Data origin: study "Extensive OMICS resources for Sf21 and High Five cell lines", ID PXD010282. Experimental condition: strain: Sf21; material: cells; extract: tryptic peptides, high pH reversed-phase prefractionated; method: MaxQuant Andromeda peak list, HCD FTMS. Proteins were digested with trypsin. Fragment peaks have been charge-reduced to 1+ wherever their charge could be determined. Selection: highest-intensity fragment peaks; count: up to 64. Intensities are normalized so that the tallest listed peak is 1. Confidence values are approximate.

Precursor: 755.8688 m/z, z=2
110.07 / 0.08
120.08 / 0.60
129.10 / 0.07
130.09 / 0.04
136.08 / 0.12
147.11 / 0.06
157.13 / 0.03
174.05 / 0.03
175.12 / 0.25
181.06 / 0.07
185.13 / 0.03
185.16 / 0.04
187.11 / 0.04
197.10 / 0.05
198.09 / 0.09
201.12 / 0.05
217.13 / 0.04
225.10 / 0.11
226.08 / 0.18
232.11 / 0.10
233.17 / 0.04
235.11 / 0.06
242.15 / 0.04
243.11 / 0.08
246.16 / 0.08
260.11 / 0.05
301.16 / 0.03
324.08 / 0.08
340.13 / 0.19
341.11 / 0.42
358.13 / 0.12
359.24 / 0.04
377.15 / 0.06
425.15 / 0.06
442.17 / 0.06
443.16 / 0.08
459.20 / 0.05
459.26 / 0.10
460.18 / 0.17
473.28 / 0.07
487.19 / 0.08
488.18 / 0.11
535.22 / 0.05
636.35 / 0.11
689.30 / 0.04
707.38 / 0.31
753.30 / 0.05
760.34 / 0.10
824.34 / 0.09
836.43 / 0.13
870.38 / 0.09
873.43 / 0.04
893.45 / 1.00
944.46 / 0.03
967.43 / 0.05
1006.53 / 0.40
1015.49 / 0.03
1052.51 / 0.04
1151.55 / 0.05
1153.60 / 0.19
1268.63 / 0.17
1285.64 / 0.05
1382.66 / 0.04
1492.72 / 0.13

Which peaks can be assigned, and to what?
175.12 y1; 246.16 y2; 359.24 y3; 473.28 y4; 636.35 y5; 707.38 y6; 836.43 y7; 893.45 y8; 1006.53 y9; 1153.60 y10; 1268.63 y11; 1382.66 y12; 243.11 b2; 358.13 b3; 225.10 b2-H2O; 226.08 b2-NH3; 340.13 b3-H2O; 341.11 b3-NH3; 487.19 b4-H2O; 488.18 b4-NH3; 157.13 internal IA-CO; 185.13 internal IA; 235.11 internal AY; 377.15 internal NDF; 120.08 immonium F; 136.08 immonium Y

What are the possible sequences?
QNDFLGEAYNIAR
Confidence in the match: 99%
Other candidates: none

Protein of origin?
Calcium-transporting ATPase (LOC118272463, A0A9R0DME5, Spodoptera frugiperda), residues 547 to 559; it is shared, with other genes numbering 1.

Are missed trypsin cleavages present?
No missed sites.

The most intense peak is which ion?
m/z 893.45, ion y8, the last 8 residues (GEAYNIAR), charge 1+.